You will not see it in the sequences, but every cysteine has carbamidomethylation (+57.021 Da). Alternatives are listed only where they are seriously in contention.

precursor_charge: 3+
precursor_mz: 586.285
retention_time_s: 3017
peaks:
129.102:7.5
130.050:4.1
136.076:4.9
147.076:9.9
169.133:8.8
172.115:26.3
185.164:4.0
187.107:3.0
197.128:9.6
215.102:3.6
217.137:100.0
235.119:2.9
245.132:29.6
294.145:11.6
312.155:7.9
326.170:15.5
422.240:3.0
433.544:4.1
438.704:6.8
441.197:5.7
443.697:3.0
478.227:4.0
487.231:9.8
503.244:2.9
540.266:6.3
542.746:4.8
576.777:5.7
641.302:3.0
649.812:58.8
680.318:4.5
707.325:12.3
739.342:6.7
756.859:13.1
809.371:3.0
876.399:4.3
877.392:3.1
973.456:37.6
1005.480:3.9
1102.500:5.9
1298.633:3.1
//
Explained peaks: {"147.08": "y1", "294.15": "y2", "422.24": "y3", "739.34": "y6", "876.40": "y7", "438.70": "y7 2+", "973.46": "y8", "487.23": "y8 2+", "1102.50": "y9", "649.81": "y11 2+", "707.33": "y12 2+", "756.86": "y13 2+", "245.13": "b2", "130.05": "y1-NH3", "478.23": "y8-H2O 2+", "542.75": "y9-H2O 2+", "641.30": "y11-NH3 2+", "217.14": "a2", "169.13": "int PV-CO", "187.11": "int VD-CO", "197.13": "int PV", "215.10": "int VD", "235.12": "int PH", "312.16": "int VDP", "326.17": "int PVE", "441.20": "int DPVE", "680.32": "int PHGEMK"}
First choice: MIVDPVEPHGEMKFQ
Estimated probability: 0.99
Cleavages seen: 10 of 14
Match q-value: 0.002
Protein match: Transcription intermediary factor 1-beta (TRIM28, Q13263)
Measured neutral mass: 1755.833 Da
Specificity: one end was not made by the enzyme
Order not fixed by the main ion series: M1-I2, P5-V6, G10-M12

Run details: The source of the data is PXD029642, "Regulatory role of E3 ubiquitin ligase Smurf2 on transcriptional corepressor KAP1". Sample origin: Homo sapiens. Enzyme: trypsin. Mass spectrometer: Q Exactive. Fragmentation method: HCD.